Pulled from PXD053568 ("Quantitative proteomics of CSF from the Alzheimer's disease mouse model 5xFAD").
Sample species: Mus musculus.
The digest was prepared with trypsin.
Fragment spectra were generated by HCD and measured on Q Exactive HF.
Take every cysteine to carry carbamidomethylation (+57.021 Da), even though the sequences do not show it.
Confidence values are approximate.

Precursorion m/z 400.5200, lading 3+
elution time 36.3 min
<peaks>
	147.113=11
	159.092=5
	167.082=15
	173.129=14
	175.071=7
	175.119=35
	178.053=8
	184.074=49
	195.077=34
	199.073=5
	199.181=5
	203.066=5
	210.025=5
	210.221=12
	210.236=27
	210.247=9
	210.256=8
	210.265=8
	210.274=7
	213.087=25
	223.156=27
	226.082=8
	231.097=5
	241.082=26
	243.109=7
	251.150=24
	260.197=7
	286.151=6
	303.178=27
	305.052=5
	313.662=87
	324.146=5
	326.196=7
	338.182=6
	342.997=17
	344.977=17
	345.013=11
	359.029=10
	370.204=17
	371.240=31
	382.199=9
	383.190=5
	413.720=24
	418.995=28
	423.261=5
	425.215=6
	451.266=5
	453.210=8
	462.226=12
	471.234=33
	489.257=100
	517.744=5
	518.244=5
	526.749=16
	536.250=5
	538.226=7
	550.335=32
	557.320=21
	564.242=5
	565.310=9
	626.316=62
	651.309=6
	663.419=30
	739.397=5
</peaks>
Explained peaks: {"175.12": "y1", "303.18": "y2", "489.26": "y3", "626.32": "y4", "313.66": "y4++", "739.40": "y5", "370.20": "y5++", "413.72": "y6++", "471.23": "y7++", "286.15": "y2-NH3", "462.23": "y7-H2O++", "526.75": "y8-H2O++", "241.08": "b2-H2O", "231.10": "a2", "175.07": "internal DS-CO", "203.07": "internal DS", "223.16": "internal LH-CO", "251.15": "internal LH", "324.15": "internal HW", "338.18": "internal SLH", "453.21": "internal DSLH", "159.09": "immonium W"}
Top hit: EEDSLHWQR [0.99]
Monoisotopic mass: 1198.5367 Da
Source protein: Pregnancy zone protein (Pzp, Q61838)
Protein positions: 1189-1197
Order taken from the database: none